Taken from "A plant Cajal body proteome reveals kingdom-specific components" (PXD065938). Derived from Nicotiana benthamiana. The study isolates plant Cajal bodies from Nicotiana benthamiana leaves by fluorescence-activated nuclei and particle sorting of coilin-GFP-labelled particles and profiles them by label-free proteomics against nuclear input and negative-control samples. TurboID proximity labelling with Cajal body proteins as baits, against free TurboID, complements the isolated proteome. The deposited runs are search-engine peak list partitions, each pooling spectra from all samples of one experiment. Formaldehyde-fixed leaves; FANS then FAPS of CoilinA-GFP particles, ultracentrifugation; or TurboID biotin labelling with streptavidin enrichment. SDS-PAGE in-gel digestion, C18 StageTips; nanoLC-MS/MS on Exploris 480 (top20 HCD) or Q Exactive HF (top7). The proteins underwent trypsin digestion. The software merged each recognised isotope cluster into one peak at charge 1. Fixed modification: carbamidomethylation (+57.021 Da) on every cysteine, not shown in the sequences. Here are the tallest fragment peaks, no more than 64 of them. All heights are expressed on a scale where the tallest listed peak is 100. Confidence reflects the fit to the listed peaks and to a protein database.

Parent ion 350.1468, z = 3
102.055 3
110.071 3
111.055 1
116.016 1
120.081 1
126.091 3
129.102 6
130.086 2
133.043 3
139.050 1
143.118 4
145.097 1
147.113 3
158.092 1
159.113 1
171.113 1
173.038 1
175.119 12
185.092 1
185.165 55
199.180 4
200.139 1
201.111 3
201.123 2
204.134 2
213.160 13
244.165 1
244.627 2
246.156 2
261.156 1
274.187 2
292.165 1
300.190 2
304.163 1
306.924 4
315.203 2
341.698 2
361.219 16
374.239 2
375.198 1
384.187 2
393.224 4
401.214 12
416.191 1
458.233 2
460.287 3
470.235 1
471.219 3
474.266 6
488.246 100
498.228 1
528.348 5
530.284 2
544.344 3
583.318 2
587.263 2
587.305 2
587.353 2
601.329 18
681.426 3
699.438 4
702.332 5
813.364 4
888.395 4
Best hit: CGEDGHFAR
Estimated confidence: probable, 90%
Runners-up: none found
Mods: only the fixed ones | Formula: C42H61N15O15S | Intensity explained: 13% | Bonds covered: 8 of 8 | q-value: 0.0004 | Measured neutral mass: 1047.419 Da
Peak labels: 175.12 -> y1, 702.33 -> y6, 888.40 -> y8, 393.22 -> y3, 813.36 -> y7-H2O, 102.06 -> immonium E, 133.04 -> a1, 110.07 -> immonium H, 587.31 -> y5, 530.28 -> y4, 246.16 -> y2, 416.19 -> y7²⁺, 158.09 -> y1-NH3, 120.08 -> immonium F